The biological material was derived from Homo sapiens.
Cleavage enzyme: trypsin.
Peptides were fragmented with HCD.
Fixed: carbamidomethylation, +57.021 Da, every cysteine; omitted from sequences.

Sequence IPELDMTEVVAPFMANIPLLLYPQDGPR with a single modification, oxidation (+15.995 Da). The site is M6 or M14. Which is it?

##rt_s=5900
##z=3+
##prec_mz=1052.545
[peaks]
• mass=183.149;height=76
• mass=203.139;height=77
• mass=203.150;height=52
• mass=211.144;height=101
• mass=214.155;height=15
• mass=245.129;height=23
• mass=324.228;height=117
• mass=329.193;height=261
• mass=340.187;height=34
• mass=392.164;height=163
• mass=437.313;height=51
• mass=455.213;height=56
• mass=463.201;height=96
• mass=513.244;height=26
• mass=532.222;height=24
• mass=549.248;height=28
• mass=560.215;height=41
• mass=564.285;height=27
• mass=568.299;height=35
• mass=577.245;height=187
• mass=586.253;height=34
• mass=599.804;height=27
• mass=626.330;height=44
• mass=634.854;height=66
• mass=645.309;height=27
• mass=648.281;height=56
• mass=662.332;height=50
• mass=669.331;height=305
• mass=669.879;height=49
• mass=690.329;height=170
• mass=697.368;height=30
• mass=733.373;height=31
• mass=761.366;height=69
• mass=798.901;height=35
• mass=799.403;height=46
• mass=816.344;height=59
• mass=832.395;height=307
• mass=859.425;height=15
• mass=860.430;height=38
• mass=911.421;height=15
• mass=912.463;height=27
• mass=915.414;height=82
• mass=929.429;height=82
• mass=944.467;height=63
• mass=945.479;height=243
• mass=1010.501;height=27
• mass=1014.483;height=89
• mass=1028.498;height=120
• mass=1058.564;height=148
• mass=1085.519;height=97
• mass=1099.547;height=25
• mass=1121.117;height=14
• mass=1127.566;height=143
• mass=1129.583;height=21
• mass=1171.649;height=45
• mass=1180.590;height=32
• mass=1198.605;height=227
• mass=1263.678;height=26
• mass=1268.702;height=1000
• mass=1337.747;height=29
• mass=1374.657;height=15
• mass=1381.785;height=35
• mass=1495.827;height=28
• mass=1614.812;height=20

On the basis of b9 at 1028.498, b10 at 1127.566 and b11 at 1198.605, the site that fits is M14, not M6. So it is M14: IPELDMTEVVAPFM[+15.9949]ANIPLLLYPQDGPR.

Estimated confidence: very strong, 98%
Marked peaks: 1268.702 -> y11; 832.395 -> y7; 669.331 -> y6; 329.193 -> y3; 945.479 -> y8; 1198.605 -> b11; 577.245 -> internal PFM[+15.9949]AN; 690.329 -> internal PFM[+15.9949]ANI; 392.164 -> internal PFM[+15.9949]; 1058.564 -> y9; 1127.566 -> b10; 1028.498 -> b9; 324.228 -> internal IPL; 211.144 -> b2; 463.201 -> internal APFM[+15.9949]; 929.429 -> b8; 183.149 -> a2; 634.854 -> y11^2+; 455.213 -> internal PELD; 437.313 -> internal IPLL; 1171.649 -> y10; 568.299 -> b5; 1381.785 -> y12; 340.187 -> b3; 586.253 -> internal PELDM; 1180.590 -> b11-H2O; 1495.827 -> y13; 245.129 -> internal PF; 911.421 -> b8-H2O